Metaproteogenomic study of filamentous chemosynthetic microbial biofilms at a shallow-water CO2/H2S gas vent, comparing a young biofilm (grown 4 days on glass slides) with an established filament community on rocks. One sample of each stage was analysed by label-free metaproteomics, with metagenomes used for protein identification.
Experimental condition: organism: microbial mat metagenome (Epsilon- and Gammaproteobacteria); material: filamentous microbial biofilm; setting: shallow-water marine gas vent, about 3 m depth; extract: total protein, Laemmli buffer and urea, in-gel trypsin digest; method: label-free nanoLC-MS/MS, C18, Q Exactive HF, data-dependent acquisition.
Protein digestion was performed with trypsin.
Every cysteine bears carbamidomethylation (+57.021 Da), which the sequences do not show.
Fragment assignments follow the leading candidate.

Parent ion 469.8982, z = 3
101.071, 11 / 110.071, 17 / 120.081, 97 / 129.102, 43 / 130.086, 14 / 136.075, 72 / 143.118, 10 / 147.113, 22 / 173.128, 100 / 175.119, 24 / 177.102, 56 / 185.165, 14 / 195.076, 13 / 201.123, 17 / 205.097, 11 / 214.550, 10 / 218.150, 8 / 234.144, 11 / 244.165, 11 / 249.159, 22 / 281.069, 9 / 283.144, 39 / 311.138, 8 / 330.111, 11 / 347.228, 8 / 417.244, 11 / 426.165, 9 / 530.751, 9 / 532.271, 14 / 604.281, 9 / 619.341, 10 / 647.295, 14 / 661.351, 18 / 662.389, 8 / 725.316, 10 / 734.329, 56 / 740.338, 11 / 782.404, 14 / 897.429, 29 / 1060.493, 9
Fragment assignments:
147.113: y(1)+
619.341: y(5)+
782.404: y(6)+
897.429: y(7)+
1060.493: y(8)+
530.751: y(8)++
604.281: y(9)++
201.123: b(2)+
129.102: y(1)-H2O+
130.086: y(1)-NH3+
173.128: a(2)+
283.144: int FY-CO
311.138: int FY
426.165: int FYD
101.071: imm(Q)
120.081: imm(F)
136.075: imm(Y)
Putative peptide: TVFYDYSKQEK (0.99)
PTMs: none
Elemental formula: C65H94N14O21
Error: +0.7 ppm
Matched intensity: 58%
Bonds covered: 6 of 10
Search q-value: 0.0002